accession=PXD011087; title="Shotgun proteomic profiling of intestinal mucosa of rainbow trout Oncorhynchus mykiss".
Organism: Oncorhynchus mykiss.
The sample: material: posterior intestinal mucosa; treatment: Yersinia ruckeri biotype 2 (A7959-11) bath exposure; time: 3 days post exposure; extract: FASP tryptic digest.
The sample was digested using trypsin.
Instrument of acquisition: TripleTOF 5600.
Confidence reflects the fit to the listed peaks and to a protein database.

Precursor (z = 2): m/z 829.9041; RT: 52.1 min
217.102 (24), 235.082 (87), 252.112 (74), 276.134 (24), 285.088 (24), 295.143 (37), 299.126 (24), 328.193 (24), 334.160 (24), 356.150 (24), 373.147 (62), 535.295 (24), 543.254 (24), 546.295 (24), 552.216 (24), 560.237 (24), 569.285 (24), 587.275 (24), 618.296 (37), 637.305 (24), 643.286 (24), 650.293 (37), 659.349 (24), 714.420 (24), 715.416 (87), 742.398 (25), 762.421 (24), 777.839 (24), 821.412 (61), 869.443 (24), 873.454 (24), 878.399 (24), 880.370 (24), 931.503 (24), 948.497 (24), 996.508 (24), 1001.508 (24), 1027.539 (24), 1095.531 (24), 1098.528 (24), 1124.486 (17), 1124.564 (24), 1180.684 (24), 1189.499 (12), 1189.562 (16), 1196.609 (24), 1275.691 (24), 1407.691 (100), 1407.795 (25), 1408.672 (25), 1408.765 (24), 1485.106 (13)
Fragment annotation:
y4 535.295
y6 +IN 762.421
y7 +W 948.497
y9 +TF 1196.609
y11 +PN 1407.691
b2 +NH 252.112
b2-NH3 235.082
b7-NH3 880.370
prec-NH3^2 821.412
First choice: NHPNTFWINPQYK
Match confidence: 90%
Modifications: none | Theoretical neutral mass: 1657.8001 Da